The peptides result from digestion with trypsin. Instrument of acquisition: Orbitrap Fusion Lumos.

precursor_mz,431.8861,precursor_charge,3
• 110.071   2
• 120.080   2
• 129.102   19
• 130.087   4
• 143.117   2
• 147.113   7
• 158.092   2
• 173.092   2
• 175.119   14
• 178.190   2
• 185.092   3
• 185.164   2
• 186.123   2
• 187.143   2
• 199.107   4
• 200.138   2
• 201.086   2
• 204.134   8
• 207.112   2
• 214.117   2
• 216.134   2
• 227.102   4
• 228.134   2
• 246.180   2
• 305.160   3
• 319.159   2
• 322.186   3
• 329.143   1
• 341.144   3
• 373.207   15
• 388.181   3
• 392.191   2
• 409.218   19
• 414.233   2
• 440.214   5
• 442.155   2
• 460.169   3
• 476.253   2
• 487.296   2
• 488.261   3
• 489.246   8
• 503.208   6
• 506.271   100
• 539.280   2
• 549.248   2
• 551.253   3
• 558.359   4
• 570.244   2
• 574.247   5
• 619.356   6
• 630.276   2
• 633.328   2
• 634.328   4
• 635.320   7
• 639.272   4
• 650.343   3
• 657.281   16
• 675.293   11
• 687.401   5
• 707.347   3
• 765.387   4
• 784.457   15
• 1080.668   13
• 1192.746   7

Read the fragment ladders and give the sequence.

The neutral mass is 1292.636 Da for the 3+ precursor at m/z 431.8861.

In the y series, reading runs from the C-terminus and begins at water plus a proton (19.018):
y1 175.119: +156.101 = R
y2 322.186: +147.067 = F
y3 409.218: +87.032 = S
y4 506.271: +97.053 = P
y5 619.356: +113.085 = L/I
Delta (MH+ - last y): 674.29 = unidentified residues

Reading the b ions from the N-terminus, with a proton (1.007) as the start:
b2 216.134: +215.127 = a mass that would fit K + S
b4 388.181: +172.047 = a mass that would fit D + G
b5 503.208: +115.027 = D
b6 574.247: +71.039 = A
b7 675.293: +101.046 = T

Combined: (215.127 Da)(172.047 Da)DATLPSFR. These steps give only the mass of each gap. L = Leu or Ile.

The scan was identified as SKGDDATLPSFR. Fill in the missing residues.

- SK: calculated 215.127, observed 215.127
- GD: calculated 172.048, observed 172.047
Calculated mass 1292.636 Da; observed 1292.636 Da.

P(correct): 98%
Annotation: y1 +R at 175.119, y2 +F at 322.186, y3 +S at 409.218, y4 +P at 506.271, y5 +L at 619.356, b2 +SK at 216.134, b4 +GD at 388.181, b5 +D at 503.208, b6 +A at 574.247, b7 +T at 675.293, y1-NH3 at 158.092, y2-NH3 at 305.160, y3-NH3 at 392.191, y4-H2O at 488.261, y4-NH3 at 489.246, b2-NH3 at 199.107, b7-H2O at 657.281, b7-H2O++ at 329.143, int(AT) at 173.092, int(PS) at 185.092, int(KG) at 186.123, imm. F at 120.080